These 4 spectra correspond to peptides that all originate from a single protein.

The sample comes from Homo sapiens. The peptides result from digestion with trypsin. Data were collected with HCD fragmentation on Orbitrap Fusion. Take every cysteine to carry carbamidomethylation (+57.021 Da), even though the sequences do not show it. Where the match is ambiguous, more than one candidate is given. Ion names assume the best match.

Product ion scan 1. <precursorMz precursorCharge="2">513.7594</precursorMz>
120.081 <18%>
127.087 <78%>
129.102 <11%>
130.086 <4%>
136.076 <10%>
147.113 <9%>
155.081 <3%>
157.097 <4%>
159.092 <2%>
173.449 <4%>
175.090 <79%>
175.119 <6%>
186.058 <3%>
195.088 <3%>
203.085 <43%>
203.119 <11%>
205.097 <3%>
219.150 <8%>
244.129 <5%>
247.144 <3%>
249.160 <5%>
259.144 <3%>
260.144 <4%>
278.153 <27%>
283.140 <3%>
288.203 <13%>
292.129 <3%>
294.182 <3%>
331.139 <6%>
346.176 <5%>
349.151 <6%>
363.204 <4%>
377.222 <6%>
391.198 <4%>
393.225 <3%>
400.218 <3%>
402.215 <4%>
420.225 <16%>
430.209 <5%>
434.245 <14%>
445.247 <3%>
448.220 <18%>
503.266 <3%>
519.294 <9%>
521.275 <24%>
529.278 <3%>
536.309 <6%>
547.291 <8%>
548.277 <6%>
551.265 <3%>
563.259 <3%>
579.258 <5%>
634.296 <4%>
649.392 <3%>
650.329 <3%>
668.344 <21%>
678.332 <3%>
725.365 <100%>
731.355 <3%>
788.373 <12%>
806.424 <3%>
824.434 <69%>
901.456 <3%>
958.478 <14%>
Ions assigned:
  147.11 y1+ +K
  278.15 y2+ +M
  377.22 y3+ +V
  434.25 y4+ +G
  521.28 y5+ +S
  668.34 y6+ +F
  725.37 y7+ +G
  824.43 y8+ +V
  203.09 b2+ +AM
  129.10 y1-H2O+
  130.09 y1-NH3+
  260.14 y2-H2O+
  503.27 y5-H2O+
  650.33 y6-H2O+
  806.42 y8-H2O+
  731.36 b8-H2O+
  175.09 a2+
  157.10 int(VG)
  205.10 int(GF)
  244.13 int(SGV)
  292.13 int(GFS)
  349.15 int(GFSG)
  391.20 int(VGFS)
  120.08 imm F
Best hit: AMVGFSGVMK (prob. 99%)

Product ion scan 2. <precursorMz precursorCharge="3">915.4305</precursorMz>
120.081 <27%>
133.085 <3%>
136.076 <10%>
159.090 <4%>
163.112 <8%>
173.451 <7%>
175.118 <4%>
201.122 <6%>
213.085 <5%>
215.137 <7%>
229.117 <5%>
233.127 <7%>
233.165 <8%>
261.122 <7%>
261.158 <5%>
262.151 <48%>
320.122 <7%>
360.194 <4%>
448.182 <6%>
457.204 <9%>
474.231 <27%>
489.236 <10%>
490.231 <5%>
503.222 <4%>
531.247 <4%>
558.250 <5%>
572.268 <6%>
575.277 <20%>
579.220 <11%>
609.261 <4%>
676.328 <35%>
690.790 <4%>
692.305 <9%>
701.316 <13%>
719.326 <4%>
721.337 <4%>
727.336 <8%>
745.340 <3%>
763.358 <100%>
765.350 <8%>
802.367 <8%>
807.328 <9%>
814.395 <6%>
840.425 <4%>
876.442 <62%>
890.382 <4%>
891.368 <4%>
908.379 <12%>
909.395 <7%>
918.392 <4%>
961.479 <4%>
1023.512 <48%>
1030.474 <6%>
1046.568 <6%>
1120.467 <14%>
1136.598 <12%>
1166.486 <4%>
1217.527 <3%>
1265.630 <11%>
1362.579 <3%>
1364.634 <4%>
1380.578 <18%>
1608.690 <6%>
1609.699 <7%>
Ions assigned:
  175.12 y1+ +R
  262.15 y2+ +S
  474.23 y4+ +PD
  575.28 y5+ +T
  676.33 y6+ +T
  763.36 y7+ +S
  876.44 y8+ +I
  1023.51 y9+ +F
  1136.60 y10+ +L
  1265.63 y11+ +E
  448.18 b5+
  579.22 b6+ +M
  692.31 b7+ +L
  807.33 b8+ +D
  908.38 b9+ +T
  1120.47 b11+ +PD
  1217.53 b12+ +P
  1380.58 b13+ +Y
  1608.69 b15+ +VE
  457.20 y4-NH3+
  558.25 y5-NH3+
  745.34 y7-H2O+
  890.38 b9-H2O+
  1362.58 b13-H2O+
  201.12 int(IS)
  213.09 int(PD)
  229.12 int(LD)
  233.13 int(PY-CO)
  233.17 int(LF-CO)
  261.12 int(PY)
  261.16 int(LF)
  320.12 int(FGD)
  360.19 int(PYV)
  489.24 int(PYVE)
  572.27 int(PDPYV)
  701.32 int(PDPYVE)
  120.08 imm F
  136.08 imm Y
  1609.70 b15+ isotope
Best hit: GAFGDMLDTPDPYVELFISTTPDSR (prob. 99%)

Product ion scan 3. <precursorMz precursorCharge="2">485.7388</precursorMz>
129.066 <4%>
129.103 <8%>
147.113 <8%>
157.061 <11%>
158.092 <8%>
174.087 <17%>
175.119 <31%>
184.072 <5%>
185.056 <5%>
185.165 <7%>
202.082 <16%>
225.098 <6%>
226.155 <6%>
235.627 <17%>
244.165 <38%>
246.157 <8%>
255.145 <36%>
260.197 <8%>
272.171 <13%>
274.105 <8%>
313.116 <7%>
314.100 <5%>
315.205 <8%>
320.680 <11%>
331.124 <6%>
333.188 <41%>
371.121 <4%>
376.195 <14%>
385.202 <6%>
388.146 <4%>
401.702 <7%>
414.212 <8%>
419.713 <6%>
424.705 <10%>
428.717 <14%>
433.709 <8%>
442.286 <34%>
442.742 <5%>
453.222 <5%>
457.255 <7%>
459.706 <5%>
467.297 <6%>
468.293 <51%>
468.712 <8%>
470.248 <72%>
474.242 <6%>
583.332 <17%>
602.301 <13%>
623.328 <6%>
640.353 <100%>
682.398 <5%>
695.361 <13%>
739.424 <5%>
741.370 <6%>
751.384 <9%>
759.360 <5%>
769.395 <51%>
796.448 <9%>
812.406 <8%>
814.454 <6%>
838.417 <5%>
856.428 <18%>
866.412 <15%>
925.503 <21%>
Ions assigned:
  175.12 y1+ +R
  246.16 y2+ +A
  333.19 y3+ +S
  470.25 y4+ +H
  235.63 y4++
  583.33 y5+ +L
  640.35 y6+ +G
  320.68 y6++
  769.40 y7+ +E
  385.20 y7++
  856.43 y8+ +S
  428.72 y8++
  202.08 b2+ +NS
  331.12 b3+ +E
  388.15 b4+ +G
  158.09 y1-NH3+
  453.22 y4-NH3+
  623.33 y6-NH3+
  751.38 y7-H2O+
  376.20 y7-H2O++
  838.42 y8-H2O+
  419.71 y8-H2O++
  184.07 b2-H2O+
  185.06 b2-NH3+
  313.12 b3-H2O+
  314.10 b3-NH3+
  371.12 b4-NH3+
  174.09 a2+
  225.10 int(HS)
  274.11 int(SEG)
Best hit: NSEGLHSAR (prob. 99%)

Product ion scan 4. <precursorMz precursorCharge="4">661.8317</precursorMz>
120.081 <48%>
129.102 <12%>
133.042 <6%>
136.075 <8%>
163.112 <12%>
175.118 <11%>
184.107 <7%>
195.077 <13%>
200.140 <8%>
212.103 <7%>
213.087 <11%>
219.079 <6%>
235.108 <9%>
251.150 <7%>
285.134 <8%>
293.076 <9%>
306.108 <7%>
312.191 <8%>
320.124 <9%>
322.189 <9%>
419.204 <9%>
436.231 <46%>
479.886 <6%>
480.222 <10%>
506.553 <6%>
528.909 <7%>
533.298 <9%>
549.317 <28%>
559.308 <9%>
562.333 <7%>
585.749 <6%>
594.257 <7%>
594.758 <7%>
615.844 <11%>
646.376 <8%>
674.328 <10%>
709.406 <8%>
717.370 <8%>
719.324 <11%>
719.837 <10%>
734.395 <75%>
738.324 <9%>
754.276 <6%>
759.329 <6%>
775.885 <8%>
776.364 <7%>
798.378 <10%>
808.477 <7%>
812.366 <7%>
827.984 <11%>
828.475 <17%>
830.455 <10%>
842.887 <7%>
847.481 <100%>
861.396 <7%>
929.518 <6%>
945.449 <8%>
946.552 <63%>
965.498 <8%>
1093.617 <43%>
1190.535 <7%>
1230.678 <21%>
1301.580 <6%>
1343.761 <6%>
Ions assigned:
  175.12 y1+ +R
  322.19 y2+ +F
  436.23 y3+ +N
  549.32 y4+ +I
  734.40 y6+ +AN
  847.48 y7+ +L
  946.55 y8+ +V
  1093.62 y9+ +F
  1230.68 y10+ +H
  615.84 y10++
  1343.76 y11+ +I
  827.98 y14++ +PTI
  965.50 y16++ +DC
  212.10 b2+ +NP
  419.20 y3-NH3+
  717.37 y6-NH3+
  830.46 y7-NH3+
  929.52 y8-NH3+
  195.08 b2-NH3+
  184.11 a2+
  213.09 int(PD)
  251.15 int(IH)
  285.13 int(HF)
  312.19 int(PTI)
  562.33 int(PTIIH)
  709.41 int(PTIIHF)
  120.08 imm F
  133.04 imm C(cam)
Best hit: NPDMEKDCPTIIHFVLANINFR (prob. 99%)

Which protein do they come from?
Cytosolic phospholipase A2 (PLA2G4A, P47712).

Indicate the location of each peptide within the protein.
GAFGDMLDTPDPYVELFISTTPDSR (33-57), NSEGLHSAR (177-185), AMVGFSGVMK (201-210), NPDMEKDCPTIIHFVLANINFR (627-648).

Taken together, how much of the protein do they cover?
66 of 749 residues, which is 9%.